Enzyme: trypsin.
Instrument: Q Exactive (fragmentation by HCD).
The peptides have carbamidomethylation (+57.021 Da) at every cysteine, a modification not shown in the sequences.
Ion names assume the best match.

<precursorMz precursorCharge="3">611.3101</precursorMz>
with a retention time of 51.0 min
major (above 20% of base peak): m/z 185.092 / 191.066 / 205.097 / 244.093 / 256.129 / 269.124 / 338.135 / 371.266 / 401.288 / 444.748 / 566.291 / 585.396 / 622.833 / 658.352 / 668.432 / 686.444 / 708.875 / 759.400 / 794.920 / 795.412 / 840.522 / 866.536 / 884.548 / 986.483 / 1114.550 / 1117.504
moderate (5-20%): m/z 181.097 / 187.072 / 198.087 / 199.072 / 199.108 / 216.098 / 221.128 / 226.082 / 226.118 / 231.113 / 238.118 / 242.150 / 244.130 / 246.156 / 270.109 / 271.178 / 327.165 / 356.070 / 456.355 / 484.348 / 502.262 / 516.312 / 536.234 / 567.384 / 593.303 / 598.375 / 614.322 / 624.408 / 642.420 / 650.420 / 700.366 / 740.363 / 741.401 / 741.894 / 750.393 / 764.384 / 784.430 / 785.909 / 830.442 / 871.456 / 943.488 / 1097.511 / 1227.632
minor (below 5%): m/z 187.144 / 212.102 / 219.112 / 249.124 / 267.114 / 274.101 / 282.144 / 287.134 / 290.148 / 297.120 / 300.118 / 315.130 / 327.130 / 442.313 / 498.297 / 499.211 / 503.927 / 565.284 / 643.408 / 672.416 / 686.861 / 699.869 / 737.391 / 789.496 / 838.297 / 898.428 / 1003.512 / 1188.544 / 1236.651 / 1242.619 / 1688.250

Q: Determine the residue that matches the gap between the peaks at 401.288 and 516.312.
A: The spacing of 115.024 matches aspartate (D), whose residue mass is 115.027.

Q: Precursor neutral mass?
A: Taking the proton mass 1.00728 off the m/z and then multiplying by 3 gives 1830.908 Da.

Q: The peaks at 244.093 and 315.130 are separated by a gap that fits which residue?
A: The gap amounts to 71.037; the matching residue is alanine (A) at residue mass 71.037.

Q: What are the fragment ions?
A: y3 +LLR 401.288, y4 +D 516.312, y5 +R 672.416, y7 2+ +SE 444.748, y8 +D 1003.512, y8 2+ 502.262, y9 2+ +Q 566.291, y10 2+ +L 622.833, y11 2+ +A 658.352, y12 2+ +T 708.875, y13 2+ +T 759.400, y14 2+ +A 794.920, y15 2+ +A 830.442, b3 +GDA 244.093, b4 +A 315.130, y2-NH3 271.178, y6-NH3 784.430, y7-NH3 871.456, y8-NH3 986.483, y9-NH3 1114.550, y10-NH3 1227.632, y10-NH3 2+ 614.322, y12-H2O 2+ 699.869, y12-NH3 2+ 700.366, y13-H2O 2+ 750.393, y14-H2O 2+ 785.909, b3-H2O 226.082, b4-H2O 297.120, b6-H2O 499.211, a3 216.098, a4 287.134, internal DA 187.072, internal AAT-H2O 226.118, internal LQ 242.150, internal AAT 244.130

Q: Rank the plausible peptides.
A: GDAATTALQDSERDLLR [0.99]

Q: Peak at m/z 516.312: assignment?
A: m/z 516.312 = y4; the last 4 residues (DLLR), charge 1+.

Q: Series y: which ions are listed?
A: y3, y4, y5, y7, y8, y9, y10, y11, y12, y13, y14 and y15.

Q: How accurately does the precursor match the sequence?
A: The deviation from the calculated m/z of 611.3097 is +0.7 ppm.

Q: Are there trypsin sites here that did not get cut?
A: The count is 1, after R13.